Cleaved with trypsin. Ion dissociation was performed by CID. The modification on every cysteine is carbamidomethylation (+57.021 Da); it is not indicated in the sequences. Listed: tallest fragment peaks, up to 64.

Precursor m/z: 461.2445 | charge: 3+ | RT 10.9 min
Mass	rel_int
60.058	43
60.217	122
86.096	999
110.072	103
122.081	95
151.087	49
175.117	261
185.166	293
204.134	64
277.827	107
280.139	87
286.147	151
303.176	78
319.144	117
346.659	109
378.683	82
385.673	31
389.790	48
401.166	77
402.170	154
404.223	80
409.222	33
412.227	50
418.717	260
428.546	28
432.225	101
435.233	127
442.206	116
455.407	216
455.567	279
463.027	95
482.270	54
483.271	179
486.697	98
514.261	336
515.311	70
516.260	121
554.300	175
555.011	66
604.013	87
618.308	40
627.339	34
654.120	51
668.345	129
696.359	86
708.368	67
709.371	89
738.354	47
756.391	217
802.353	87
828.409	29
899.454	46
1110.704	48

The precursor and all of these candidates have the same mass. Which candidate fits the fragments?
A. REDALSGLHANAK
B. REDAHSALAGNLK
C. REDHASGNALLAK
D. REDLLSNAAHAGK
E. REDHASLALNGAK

D: REDLLSNAAHAGK. The b and y ion matches total 2 for A, 2 for B, 2 for C, 11 for D and 2 for E.

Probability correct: 99%
Assignments:
L/I immonium 86.096
H immonium 110.072
y2+ 204.134
internal AAH 280.139
b2+ 286.147
y4+ 412.227
p-NH3+++ 455.567
y10-H2O++ 482.270
y5+ 483.271
b4+ 514.261
y6+ 554.300
b12++ 618.308
b5+ 627.339
y7+ 668.345
b6-H2O+ 696.359
y8-NH3+ 738.354
b7+ 828.409
b8+ 899.454